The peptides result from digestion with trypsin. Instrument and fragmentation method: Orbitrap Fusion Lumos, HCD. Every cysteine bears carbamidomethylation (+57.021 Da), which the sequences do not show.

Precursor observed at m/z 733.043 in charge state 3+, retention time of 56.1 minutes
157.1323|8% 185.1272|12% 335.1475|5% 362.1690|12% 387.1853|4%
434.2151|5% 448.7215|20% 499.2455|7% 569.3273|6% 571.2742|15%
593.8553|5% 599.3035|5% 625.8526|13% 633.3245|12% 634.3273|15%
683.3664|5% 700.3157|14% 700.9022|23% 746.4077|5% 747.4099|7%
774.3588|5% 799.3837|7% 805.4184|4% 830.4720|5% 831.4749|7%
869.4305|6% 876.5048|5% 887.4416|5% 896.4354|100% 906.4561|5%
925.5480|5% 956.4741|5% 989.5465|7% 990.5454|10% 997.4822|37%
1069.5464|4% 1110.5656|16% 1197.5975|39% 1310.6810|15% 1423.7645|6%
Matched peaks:
- y2, 335.1475
- y3, 434.2151
- y4, 571.2742
- y5, 700.3157
- y6, 799.3837
- y7, 896.4354
- y7++, 448.7215
- y8, 997.4822
- y8++, 499.2455
- y9, 1110.5656
- y10, 1197.5975
- y10++, 599.3035
- y11, 1310.6810
- y12, 1423.7645
- y14++, 805.4184
- y17++, 956.4741
- b2, 185.1272
- b8, 774.3588
- b9, 887.4416
- b9-H2O, 869.4305
- b11-H2O, 1069.5464
- a2, 157.1323
- internal SGEL, 387.1853
Putative IDs:
* IATTNSGELLSLTPVEHVCR, confident
Molecular formula: C93H157N27O32S
Monoisotopic mass: 2196.1209 Da
Intensity explained: 70%
Backbone bonds with an ion: 14 of 19
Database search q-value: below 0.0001